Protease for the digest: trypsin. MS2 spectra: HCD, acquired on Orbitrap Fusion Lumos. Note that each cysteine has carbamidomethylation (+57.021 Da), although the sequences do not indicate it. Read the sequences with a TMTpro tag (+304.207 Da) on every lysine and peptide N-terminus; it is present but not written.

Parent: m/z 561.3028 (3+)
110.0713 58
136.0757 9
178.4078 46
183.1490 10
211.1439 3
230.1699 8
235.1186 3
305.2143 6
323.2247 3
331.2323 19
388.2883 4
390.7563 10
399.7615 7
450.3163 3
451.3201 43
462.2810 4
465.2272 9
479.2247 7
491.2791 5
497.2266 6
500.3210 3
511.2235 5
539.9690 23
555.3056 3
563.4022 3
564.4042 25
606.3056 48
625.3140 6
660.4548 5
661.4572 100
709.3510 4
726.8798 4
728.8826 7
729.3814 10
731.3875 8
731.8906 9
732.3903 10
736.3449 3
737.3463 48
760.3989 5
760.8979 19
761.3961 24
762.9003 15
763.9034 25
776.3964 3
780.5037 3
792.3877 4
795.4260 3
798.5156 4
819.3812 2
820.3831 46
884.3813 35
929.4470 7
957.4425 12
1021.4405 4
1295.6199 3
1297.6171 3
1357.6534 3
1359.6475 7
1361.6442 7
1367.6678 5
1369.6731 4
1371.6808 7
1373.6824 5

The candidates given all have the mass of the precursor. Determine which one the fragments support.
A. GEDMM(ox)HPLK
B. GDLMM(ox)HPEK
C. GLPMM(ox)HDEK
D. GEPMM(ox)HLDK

GEDMM(ox)HPLK, listed as A. Tally of matched b and y ions: 12 for A, 1 for B, 1 for C and 2 for D.

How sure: 99%
Peak assignments: 110.0713 (immonium H) | 183.1490 (int(PL-CO)) | 211.1439 (int(PL)) | 235.1186 (int(HP)) | 305.2143 (cleaved tag) | 331.2323 (y(3)²⁺) | 399.7615 (y(4)²⁺) | 451.3201 (y(1)) | 491.2791 (b(2)) | 511.2235 (b(6)²⁺) | 539.9690 (p-CH4SO³⁺) | 564.4042 (y(2)) | 606.3056 (b(3)) | 661.4572 (y(3)) | 709.3510 (a(4)) | 737.3463 (b(4)) | 780.5037 (y(4)-H2O) | 798.5156 (y(4)) | 820.3831 (b(5)-CH4SO) | 884.3813 (b(5)) | 957.4425 (b(6)-CH4SO) | 1021.4405 (b(6))